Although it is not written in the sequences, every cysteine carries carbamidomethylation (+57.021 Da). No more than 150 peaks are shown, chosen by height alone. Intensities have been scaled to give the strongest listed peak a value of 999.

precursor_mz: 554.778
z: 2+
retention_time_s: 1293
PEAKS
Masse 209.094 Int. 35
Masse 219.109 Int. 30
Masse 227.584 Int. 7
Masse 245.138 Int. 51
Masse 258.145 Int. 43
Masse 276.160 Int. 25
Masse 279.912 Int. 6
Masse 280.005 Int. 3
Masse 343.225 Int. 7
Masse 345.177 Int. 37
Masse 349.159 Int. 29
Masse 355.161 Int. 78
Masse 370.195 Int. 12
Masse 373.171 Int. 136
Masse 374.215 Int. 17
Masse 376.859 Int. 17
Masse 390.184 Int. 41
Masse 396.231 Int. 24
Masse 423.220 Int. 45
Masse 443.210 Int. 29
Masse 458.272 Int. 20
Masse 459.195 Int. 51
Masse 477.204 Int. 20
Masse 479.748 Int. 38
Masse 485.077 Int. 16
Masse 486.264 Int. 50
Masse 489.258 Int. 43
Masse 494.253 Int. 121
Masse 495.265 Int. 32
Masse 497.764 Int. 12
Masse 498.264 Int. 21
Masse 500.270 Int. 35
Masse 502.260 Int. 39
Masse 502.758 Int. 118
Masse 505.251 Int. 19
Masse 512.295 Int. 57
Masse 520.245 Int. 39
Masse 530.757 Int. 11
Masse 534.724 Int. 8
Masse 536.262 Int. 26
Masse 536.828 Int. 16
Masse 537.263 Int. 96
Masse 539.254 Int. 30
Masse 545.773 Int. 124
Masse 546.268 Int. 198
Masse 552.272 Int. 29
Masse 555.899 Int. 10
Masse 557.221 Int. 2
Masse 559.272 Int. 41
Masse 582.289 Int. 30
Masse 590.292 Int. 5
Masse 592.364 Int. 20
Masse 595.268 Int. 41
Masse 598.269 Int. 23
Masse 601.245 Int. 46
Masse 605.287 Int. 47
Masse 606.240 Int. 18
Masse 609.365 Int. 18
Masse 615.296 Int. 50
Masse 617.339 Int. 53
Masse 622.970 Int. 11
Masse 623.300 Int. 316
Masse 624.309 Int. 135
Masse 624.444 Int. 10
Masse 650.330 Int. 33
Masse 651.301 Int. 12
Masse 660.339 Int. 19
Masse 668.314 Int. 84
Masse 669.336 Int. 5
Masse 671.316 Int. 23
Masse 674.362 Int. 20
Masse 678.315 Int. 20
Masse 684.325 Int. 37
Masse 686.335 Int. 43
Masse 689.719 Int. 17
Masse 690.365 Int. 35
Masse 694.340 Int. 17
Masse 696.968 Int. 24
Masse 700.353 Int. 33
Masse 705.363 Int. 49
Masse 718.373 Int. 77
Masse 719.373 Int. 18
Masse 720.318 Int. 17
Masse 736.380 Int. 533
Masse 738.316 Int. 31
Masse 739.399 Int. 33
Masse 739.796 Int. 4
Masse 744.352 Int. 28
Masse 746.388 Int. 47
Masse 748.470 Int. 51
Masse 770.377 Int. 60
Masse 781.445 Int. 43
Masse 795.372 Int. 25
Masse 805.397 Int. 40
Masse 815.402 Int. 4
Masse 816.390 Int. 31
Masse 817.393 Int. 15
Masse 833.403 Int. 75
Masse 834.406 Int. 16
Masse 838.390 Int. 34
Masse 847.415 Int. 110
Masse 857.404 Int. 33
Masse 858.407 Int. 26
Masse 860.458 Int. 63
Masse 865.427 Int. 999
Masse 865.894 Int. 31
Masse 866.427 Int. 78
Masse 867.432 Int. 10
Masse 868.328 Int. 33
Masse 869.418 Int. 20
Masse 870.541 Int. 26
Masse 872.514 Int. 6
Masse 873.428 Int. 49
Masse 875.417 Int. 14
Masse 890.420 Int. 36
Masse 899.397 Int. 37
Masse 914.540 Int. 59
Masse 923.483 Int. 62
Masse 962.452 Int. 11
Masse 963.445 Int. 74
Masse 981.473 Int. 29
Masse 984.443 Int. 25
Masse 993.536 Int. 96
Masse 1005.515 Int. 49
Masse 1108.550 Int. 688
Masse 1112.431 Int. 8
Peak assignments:
276.16	y(2) +EK
423.22	y(3) +F
494.25	y(4) +A
623.30	y(5) +E
736.38	y(6) +I
865.43	y(7) +E
993.54	y(8) +K
373.17	b(3) +DKE
486.26	b(4) +I
615.30	b(5) +E
686.34	b(6) +A
833.40	b(7) +F
962.45	b(8) +E
258.15	y(2)-H2O
605.29	y(5)-H2O
718.37	y(6)-H2O
847.42	y(7)-H2O
355.16	b(3)-H2O
598.27	b(5)-NH3
668.31	b(6)-H2O
815.40	b(7)-H2O
816.39	b(7)-NH3
345.18	a(3)
545.77	parent-H2O^2+
546.27	parent-NH3^2+
1108.55	parent
443.21	int(EIEA)
500.27	int(KEIE)
624.31	y(5) 13C
719.37	y(6)-H2O 13C
817.39	b(7)-NH3 13C
834.41	b(7) 13C
866.43	y(7) 13C
867.43	y(7) 13C2
Assignment: DKEIEAFEK (prob. 99%)
Modifications: none
Elemental formula: C49H77N11O18
Calculated monoisotopic mass: 1107.5448 Da
Share of listed intensity explained: 61%
Bonds covered: 8 of 8
Precursor neutral mass: 1107.541 Da

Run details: Protease for the digest: trypsin. Analysis was carried out on timsTOF Pro.